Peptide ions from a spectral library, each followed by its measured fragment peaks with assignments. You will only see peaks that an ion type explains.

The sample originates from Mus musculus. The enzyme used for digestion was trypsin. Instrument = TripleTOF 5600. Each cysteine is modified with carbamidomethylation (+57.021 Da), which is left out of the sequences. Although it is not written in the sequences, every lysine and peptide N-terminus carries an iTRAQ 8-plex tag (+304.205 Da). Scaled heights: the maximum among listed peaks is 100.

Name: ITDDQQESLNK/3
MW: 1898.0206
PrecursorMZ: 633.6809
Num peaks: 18
305.211 37 cleaved tag
332.106 25 int(TDD)
390.296 23 a(1)+
418.290 100 b(1)+
451.312 46 y(1)+
519.349 30 b(2)+
548.326 21 y(2)-NH3+
565.356 50 y(2)+
678.444 25 y(3)+
749.403 60 b(4)+
765.480 31 y(4)+
876.500 24 y(5)-H2O+
877.455 35 b(5)+
877.476 27 y(5)-NH3+
894.522 27 y(5)+
1005.500 21 b(6)+
1005.537 16 y(6)-NH3+
1134.556 21 b(7)+
Assignment confidence: near certain

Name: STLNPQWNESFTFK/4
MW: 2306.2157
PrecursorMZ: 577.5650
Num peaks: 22
159.090 21 imm(W)
198.124 5 int(PQ-CO)
226.117 33 int(PQ)
244.094 10 int(NE)
299.697 5 y(2)++
301.129 5 int(WN)
305.211 15 cleaved tag
392.242 24 b(1)+
451.315 100 y(1)+
465.296 7 a(2)+
475.279 25 b(2)-H2O+
493.291 36 b(2)+
588.364 11 b(3)-H2O+
598.386 57 y(2)+
606.378 24 b(3)+
655.280 7 int(PQWNE)
699.432 25 y(3)+
720.417 80 b(4)+
846.498 6 y(4)+
917.534 7 a(6)+
928.502 6 b(6)-NH3+
945.525 18 b(6)+
Assignment confidence: very likely

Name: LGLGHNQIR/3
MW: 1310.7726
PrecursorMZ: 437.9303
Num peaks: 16
110.070 100 imm(H)
175.118 55 y(1)+
271.172 12 y(2)-NH3+
288.206 12 y(2)+
305.214 25 cleaved tag
334.188 15 y(5)++
416.265 16 y(3)+
418.292 48 b(1)+
475.315 71 b(2)+
513.277 13 y(4)-NH3+
530.307 74 y(4)+
569.348 22 b(8)++
645.432 27 b(4)+
667.369 22 y(5)+
724.387 56 y(6)+
894.486 11 y(8)+
Assignment confidence: near certain

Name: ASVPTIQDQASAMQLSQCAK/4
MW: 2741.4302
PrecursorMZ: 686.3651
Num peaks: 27
171.113 8 int(PT-CO)
181.095 19 int(PT-H2O)
199.107 11 int(PT)
216.098 8 int(SQ)
244.094 20 int(QD)
260.104 10 int(MQ)
305.209 11 cleaved tag
331.140 8 int(AMQ)
376.244 50 b(1)+
435.283 7 a(2)+
445.269 55 b(2)-H2O+
451.319 35 y(1)+
463.280 67 b(2)+
522.349 29 y(2)+
534.347 24 a(3)+
544.336 43 b(3)-H2O+
562.347 100 b(3)+
659.397 7 b(4)+
682.383 22 y(3)+
742.442 30 b(5)-H2O+
760.455 36 b(5)+
810.446 13 y(4)+
855.522 17 b(6)-H2O+
873.526 19 b(6)+
897.474 21 y(5)+
1010.556 14 y(6)+
1138.625 7 y(7)+
Assignment confidence: near certain